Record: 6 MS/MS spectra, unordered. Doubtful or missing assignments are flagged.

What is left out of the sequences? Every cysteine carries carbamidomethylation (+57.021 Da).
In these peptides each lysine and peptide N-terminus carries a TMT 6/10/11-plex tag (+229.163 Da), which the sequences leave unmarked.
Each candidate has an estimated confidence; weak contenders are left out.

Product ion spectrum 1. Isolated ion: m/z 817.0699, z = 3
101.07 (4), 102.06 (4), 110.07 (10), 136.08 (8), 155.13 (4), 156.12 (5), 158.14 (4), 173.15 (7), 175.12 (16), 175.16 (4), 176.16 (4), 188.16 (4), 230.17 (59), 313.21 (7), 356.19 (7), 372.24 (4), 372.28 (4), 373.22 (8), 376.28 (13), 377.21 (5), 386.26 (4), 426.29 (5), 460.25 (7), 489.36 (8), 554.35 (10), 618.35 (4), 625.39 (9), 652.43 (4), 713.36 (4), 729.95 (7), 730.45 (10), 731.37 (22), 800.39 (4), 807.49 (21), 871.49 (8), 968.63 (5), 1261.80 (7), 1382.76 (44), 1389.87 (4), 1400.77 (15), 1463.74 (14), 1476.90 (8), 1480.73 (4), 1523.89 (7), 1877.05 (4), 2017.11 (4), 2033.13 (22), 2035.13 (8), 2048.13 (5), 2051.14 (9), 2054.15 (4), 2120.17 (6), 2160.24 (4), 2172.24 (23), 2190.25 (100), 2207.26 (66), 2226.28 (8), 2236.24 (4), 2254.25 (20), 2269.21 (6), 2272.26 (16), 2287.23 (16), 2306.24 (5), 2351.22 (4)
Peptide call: M(ox)LQAIS(ph)PKQS(ph)PSSSPTR
Confidence: very strong
PTMs: oxidation on M1, phosphorylation on S6 and phosphorylation on S10
Residues the ladder does not order: L2-Q3, A4-S6, P7-S10, P11-S13, P15-T16
Fragment ions: 175.12 [y1+ +R], 373.22 [y3+ +PT], 460.25 [y4+ +S], 731.37 [y7+ +PSS], 1480.73 [y11+], 377.21 [b1+ +M(ox)], 618.35 [b3+ +LQ], 356.19 [y3-NH3+], 713.36 [y7-H2O+], 800.39 [y8-H3PO4+], 1382.76 [y11-H3PO4+], 426.29 [b2-CH4SO+], 554.35 [b3-CH4SO+], 625.39 [b4-CH4SO+], 871.49 [b6-H3PO4+], 101.07 [imm Q], 230.17 [cleaved tag]

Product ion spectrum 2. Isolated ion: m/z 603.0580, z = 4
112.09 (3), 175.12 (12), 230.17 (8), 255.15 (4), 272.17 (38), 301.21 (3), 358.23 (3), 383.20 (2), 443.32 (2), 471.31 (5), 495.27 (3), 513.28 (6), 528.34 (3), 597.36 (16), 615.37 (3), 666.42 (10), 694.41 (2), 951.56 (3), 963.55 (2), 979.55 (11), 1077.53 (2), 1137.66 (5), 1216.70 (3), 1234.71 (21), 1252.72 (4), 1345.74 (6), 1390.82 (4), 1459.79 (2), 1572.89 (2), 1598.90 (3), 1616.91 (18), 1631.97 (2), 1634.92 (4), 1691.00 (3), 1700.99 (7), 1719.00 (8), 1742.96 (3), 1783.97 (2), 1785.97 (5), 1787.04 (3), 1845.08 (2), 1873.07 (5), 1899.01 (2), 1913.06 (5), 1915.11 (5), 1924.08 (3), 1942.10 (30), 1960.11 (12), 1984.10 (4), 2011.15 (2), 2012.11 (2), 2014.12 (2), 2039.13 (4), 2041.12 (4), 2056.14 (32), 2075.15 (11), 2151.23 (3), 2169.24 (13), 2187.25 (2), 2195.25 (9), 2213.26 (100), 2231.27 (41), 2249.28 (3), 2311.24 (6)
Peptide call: AGLGS(ph)PERPPKTS(ph)PGSPR
Confidence: moderate
Alternatives: AGLGS(ph)PERPPKTSPGS(ph)PR, very weak
The site of the modification is ambiguous.
Fragment ions, assuming the first: 175.12 [y1+ +R], 272.17 [y2+ +P], 513.28 [y5+ +PGS], 301.21 [b1+ +A], 358.23 [b2+ +G], 471.31 [b3+ +L], 528.34 [b4+ +G], 1077.53 [b8+], 255.15 [y2-NH3+], 495.27 [y5-H2O+], 1137.66 [y9-H3PO4+], 1234.71 [y10-H3PO4+], 1390.82 [y11-H3PO4+], 1616.91 [y13-H3PO4+], 597.36 [b5-H3PO4+], 694.41 [b6-H3PO4+], 979.55 [b8-H3PO4+], 1631.97 [b12-H3PO4+], 443.32 [a3+], 383.20 [int. PER], 112.09 [imm R-NH3], 230.17 [cleaved tag]

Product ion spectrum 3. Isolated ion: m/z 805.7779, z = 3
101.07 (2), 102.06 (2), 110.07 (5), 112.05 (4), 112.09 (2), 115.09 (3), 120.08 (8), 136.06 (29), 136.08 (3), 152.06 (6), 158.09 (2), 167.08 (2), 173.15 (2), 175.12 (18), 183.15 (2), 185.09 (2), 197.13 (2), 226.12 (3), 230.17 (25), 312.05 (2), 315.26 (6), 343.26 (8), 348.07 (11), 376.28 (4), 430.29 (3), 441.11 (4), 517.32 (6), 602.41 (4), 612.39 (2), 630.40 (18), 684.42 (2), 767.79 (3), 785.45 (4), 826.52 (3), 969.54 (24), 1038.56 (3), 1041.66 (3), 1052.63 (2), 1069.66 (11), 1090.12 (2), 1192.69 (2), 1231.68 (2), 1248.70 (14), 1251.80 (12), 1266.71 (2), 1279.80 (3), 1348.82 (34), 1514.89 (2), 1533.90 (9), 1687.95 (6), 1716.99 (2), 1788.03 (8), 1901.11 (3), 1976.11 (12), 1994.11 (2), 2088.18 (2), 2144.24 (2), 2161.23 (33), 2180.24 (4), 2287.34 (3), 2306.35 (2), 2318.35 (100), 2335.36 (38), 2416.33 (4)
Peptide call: ISSLPVSRPIS(ph)PSPSAILER
Confidence: very strong
PTMs: phosphorylation on S11
Residues the ladder does not order: P5-V6, S7-R8, P9-I10, P12-S13, P14-E19
Fragment ions: 175.12 [y1+ +R], 785.45 [y7+], 969.54 [y9+ +PS], 343.26 [b1+ +I], 430.29 [b2+ +S], 517.32 [b3+ +S], 630.40 [b4+ +L], 826.52 [b6+ +PV], 1069.66 [b8+ +SR], 1279.80 [b10+ +PI], 158.09 [y1-NH3+], 1038.56 [y10-H3PO4+], 1248.70 [y12-H3PO4+], 1687.95 [y16-H3PO4+], 612.39 [b4-H2O+], 1052.63 [b8-NH3+], 1348.82 [b11-H3PO4+], 1716.99 [b15-H3PO4+], 1788.03 [b16-H3PO4+], 1901.11 [b17-H3PO4+], 315.26 [a1+], 602.41 [a4+], 1041.66 [a8+], 1251.80 [a10+], 102.06 [imm E], 112.09 [imm R-NH3], 230.17 [cleaved tag]

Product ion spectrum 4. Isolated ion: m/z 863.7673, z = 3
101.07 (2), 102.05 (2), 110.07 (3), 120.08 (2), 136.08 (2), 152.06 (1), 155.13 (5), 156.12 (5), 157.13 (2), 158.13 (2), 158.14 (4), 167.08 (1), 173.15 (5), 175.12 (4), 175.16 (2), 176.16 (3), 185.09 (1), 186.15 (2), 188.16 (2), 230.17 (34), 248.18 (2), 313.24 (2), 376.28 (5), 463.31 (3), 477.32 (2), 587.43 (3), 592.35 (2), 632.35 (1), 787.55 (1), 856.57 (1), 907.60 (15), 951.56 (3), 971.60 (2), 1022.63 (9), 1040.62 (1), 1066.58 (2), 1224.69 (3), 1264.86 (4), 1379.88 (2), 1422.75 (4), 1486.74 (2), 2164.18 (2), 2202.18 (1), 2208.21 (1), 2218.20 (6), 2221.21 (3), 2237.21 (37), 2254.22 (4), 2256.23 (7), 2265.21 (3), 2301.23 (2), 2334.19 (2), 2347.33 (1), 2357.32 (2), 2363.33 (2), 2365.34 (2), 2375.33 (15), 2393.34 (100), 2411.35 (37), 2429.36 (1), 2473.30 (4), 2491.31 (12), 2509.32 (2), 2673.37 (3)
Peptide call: KSLS(ph)DS(ph)ESDDSKSK
Confidence: moderate
Alternatives: KS(ph)LSDS(ph)ESDDSKSK, very weak
The site of the modification is ambiguous.
Fragment ions, assuming the first: 376.28 [y1+ +K], 463.31 [y2+ +S], 907.60 [y4+ +SK], 1022.63 [y5+ +D], 1224.69 [y7+ +SD], 587.43 [b1+ +K], 787.55 [b3+ +SL], 1422.75 [y9-H3PO4+], 856.57 [b4-H3PO4+], 971.60 [b5-H3PO4+], 102.05 [imm E], 230.17 [cleaved tag]

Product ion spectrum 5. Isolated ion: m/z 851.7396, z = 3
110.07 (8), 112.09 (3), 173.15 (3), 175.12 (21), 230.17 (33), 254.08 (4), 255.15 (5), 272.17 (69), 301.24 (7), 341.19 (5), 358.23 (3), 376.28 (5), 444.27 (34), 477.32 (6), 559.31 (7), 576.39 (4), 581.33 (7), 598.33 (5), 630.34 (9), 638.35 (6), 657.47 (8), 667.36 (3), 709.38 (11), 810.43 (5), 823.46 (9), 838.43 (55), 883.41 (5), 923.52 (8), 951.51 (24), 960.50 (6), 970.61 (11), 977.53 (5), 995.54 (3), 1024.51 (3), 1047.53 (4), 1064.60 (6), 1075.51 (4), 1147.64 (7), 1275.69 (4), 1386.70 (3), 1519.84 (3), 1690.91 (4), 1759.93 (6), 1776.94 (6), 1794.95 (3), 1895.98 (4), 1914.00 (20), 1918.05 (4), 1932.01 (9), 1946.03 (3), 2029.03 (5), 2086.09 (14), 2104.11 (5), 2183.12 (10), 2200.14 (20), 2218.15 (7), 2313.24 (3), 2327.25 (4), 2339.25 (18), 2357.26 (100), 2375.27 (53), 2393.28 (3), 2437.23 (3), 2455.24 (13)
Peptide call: VDHGAEIITQS(ph)PGRSSVAS(ph)PR
Confidence: weak
Alternatives: VDHGAEIITQSPGRS(ph)SVAS(ph)PR, very weak; VDHGAEIIT(ph)QSPGRSSVAS(ph)PR, very weak
The site of the modification is ambiguous.
Fragment ions, assuming the first: 175.12 [y1+ +R], 272.17 [y2+ +P], 444.27 [b2+ +VD], 581.33 [b3+ +H], 638.35 [b4+ +G], 709.38 [b5+ +A], 838.43 [b6+ +E], 951.51 [b7+ +I], 1064.60 [b8+ +I], 255.15 [y2-NH3+], 341.19 [y3-H3PO4+], 598.33 [y6-H3PO4+], 995.54 [y10-H3PO4+], 1075.51 [y10-H2O+], 1147.64 [b9-H2O+], 1275.69 [b10-H2O+], 1759.93 [b15-H3PO4+], 1946.03 [b17-H3PO4+], 301.24 [a1+], 810.43 [a6+], 923.52 [a7+], 110.07 [imm H], 112.09 [imm R-NH3], 230.17 [cleaved tag]

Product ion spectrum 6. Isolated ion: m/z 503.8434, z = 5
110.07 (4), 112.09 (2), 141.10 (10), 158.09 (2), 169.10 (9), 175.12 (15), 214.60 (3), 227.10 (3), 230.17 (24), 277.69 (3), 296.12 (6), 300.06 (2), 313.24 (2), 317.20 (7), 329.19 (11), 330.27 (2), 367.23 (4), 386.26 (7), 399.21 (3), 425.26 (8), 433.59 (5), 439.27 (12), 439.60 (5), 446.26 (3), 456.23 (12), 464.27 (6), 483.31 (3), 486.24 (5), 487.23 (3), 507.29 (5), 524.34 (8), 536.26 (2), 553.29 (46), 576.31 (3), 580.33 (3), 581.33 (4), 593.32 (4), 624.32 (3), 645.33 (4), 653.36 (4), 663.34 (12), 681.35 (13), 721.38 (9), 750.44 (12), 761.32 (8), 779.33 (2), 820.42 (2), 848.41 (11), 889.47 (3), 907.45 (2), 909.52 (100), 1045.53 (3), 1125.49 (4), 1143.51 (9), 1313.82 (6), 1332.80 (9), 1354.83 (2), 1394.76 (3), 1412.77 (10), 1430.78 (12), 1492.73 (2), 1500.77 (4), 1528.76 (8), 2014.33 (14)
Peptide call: HAS(ph)SSPES(ph)PKPAPAPGSHR
Confidence: weak
Alternatives: HASSS(ph)PES(ph)PKPAPAPGSHR, weak; HASS(ph)SPES(ph)PKPAPAPGSHR, very weak
The site of the modification is ambiguous.
Fragment ions, assuming the first: 175.12 [y1+ +R], 399.21 [y3+ +SH], 456.23 [y4+ +G], 553.29 [y5+ +P], 624.32 [y6+ +A], 721.38 [y7+ +P], 889.47 [y9+ +PA], 820.42 [y13++], 367.23 [b1+ +H], 779.33 [b5+], 158.09 [y1-NH3+], 536.26 [y5-NH3+], 507.29 [b3-H3PO4+], 681.35 [b5-H3PO4+], 761.32 [b5-H2O+], 907.45 [b7-H3PO4+], 1528.76 [b10-H3PO4+], 848.41 [int. PES(ph)PK], 110.07 [imm H], 112.09 [imm R-NH3], 230.17 [cleaved tag]

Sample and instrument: The sample is from Homo sapiens. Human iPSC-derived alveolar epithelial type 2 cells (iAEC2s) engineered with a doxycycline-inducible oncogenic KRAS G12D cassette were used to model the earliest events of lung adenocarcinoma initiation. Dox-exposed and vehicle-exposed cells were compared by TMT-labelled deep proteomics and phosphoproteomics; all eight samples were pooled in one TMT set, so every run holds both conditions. Proteins were cut into peptides with trypsin. Mass spectrometer used: Q Exactive HF-X. Note that fragments of known charge are reported as if singly charged.